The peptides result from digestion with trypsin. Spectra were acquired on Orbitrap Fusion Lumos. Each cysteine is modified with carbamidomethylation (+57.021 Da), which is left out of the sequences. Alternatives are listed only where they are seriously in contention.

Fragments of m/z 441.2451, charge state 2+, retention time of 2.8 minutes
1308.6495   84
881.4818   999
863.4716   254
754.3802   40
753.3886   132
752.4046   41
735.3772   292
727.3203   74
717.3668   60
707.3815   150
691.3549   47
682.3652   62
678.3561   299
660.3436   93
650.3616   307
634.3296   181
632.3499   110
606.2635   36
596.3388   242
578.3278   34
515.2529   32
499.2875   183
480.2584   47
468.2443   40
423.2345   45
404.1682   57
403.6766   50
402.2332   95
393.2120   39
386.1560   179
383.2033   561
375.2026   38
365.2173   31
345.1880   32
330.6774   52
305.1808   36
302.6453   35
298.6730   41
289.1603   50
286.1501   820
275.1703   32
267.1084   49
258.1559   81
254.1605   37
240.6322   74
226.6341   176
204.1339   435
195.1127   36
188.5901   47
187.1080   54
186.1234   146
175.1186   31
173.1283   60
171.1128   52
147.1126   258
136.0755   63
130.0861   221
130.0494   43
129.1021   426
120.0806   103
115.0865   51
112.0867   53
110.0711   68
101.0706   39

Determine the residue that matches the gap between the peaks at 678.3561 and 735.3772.
A difference of 57.0211 is observed; it matches glycine (G), residue mass 57.0215.

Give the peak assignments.
y1 (147.1126) | y2 (204.1339) | y3 (305.1808) | y4 (402.2332) | y5 (499.2875) | y6 (596.3388) | y6 2+ (298.6730) | b1 (130.0494) | b2 (286.1501) | b3 (383.2033) | b4 (480.2584) | b4 2+ (240.6322) | b5 2+ (289.1603) | b6 (678.3561) | b7 (735.3772) | y1-H2O (129.1021) | y1-NH3 (130.0861) | y2-H2O (186.1234) | y2-NH3 (187.1080) | y6-H2O (578.3278) | b6-H2O (660.3436) | b6-H2O 2+ (330.6774) | b7-H2O (717.3668) | a2 (258.1559) | a6 (650.3616) | a7 (707.3815) | parent (881.4818) | int. PP (195.1127) | int. RP (254.1605) | int. PPPT (393.2120) | imm(R-NH3) (112.0867)

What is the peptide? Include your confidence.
{"[Acetyl]-SRPPPTGK": "99%"}

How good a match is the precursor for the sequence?
Calc. m/z 441.2456, error -1.2 ppm.

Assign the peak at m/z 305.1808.
The signal at m/z 305.1808 corresponds to y3, namely the last 3 residues (TGK), charge 1+.

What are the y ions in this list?
y1, y2, y3, y4, y5 and y6.